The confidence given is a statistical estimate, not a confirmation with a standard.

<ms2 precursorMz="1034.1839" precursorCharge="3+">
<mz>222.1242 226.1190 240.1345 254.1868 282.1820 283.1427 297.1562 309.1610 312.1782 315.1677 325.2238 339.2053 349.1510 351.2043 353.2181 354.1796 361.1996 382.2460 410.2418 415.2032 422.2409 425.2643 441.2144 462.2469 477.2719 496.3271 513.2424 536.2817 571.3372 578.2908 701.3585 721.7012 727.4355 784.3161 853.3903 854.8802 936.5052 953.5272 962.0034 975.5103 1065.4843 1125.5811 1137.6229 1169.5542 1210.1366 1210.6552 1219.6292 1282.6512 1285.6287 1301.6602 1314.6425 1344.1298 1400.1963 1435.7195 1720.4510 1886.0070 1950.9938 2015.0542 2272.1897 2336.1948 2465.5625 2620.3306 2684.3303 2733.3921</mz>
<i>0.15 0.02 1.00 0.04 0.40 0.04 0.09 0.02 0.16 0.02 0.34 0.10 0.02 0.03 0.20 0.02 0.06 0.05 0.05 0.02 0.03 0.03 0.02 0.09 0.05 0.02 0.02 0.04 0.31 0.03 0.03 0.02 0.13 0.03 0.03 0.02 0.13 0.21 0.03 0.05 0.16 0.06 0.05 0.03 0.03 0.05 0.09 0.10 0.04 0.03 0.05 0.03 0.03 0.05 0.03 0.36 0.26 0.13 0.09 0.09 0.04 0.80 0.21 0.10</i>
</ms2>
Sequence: APALGGSFSGLEPM[Oxidation]GLLWAM[Oxidation]EPERPLWR
Reliability: 0.90
Modified residues: oxidation on M14 and oxidation on M20; Calculated mass: 3099.5310 Da; Matched intensity: 53%; Protein match: Acyl-coenzyme A thioesterase 2, mitochondrial (Acot2, Q9QYR9); Protein's organism: Mus musculus; Observed mass: 3099.530 Da; Residues the ladder does not order: A1-A3, G6-F8, S9-E21, P22-E23, P25-L26, W27-R28
Assigned peaks: 222.1242 -> b3-H2O | 240.1345 -> b3 | 282.1820 -> internal PAL | 315.1677 -> internal LGGS | 325.2238 -> a4 | 339.2053 -> internal PALG | 349.1510 -> internal GGSF | 353.2181 -> b4 | 361.1996 -> y2 | 382.2460 -> a5 | 410.2418 -> b5 | 415.2032 -> internal PM[Oxidation]GL | 477.2719 -> y7++ | 536.2817 -> b7-H2O | 571.3372 -> y4 | 701.3585 -> b8 | 727.4355 -> y5 | 936.5052 -> y7-NH3 | 953.5272 -> y7 | 1282.6512 -> y10-H2O | 2336.1948 -> y20-CH4SO | 2684.3303 -> y24-CH4SO

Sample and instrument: Species: Mus musculus. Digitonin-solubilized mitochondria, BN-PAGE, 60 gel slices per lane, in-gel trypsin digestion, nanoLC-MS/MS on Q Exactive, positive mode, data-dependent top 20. The sample: material: heart mitochondria; extract: digitonin, BN-PAGE gel slices. Enzymatic digestion was performed using trypsin. For these measurements the instrument was Q Exactive. Where isotope peaks gave a fragment's charge, it was converted to its singly charged m/z.